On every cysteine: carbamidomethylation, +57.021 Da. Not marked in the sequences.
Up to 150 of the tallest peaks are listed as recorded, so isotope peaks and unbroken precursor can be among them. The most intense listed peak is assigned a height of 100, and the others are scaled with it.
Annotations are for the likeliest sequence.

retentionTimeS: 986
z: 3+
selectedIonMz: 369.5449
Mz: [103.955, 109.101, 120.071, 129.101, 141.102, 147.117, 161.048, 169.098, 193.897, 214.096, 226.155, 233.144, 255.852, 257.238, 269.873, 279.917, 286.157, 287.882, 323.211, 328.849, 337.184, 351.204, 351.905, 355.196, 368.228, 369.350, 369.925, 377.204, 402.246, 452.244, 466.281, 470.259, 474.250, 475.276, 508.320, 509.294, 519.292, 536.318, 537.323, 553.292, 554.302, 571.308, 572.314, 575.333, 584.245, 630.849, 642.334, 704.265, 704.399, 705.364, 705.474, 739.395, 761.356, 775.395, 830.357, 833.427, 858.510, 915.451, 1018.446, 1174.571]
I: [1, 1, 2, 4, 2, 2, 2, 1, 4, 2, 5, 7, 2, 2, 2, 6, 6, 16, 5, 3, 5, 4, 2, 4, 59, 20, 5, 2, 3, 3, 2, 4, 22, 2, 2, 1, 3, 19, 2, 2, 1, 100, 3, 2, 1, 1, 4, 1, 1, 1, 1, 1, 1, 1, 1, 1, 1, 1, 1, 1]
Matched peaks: y3 +KET 377.204; y4 +P 474.250; y5 +P 571.308; y5++ 286.157; y6 +A 642.334; y7 +P 739.395; b5++ 233.144; b6 +A 536.318; b9 +PPK 858.510; y5-H2O 553.292; b4-NH3 351.204; b6-NH3 519.292; a6 508.320; internal AP-CO 141.102; internal AP 169.098; internal PK 226.155; internal APAP 337.184; internal PKE 355.196; b6 isotope 537.323; y5 isotope 572.314
Proposed peptide: KAPAPAPPKET
Confidence: 0.99
Other candidates: n/a
PTMs: none
Formula: C50H83N13O15
Backbone bonds with an ion: 6 of 10
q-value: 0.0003
Source protein: histidine kinase (E6C27_scaffold344G00610, A0A5A7UB43)
Protein positions: 1454-1464
Protein's organism: Cucumis melo
Neutral mass: 1105.613 Da
Residues whose order the peaks leave open: K1-A4, E10-T11

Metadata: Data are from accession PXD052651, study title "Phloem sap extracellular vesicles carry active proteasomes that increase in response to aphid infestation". The biological material was derived from Cucumis melo var. momordica. Phloem sap EVs purified, processed by automated SP3 on carboxylate magnetic beads, trypsin digested; nanoLC C18 60 min gradient on TripleTOF 6600plus, data-dependent acquisition. The protein sample was treated with trypsin for digestion. Analysis was carried out on TripleTOF 5600.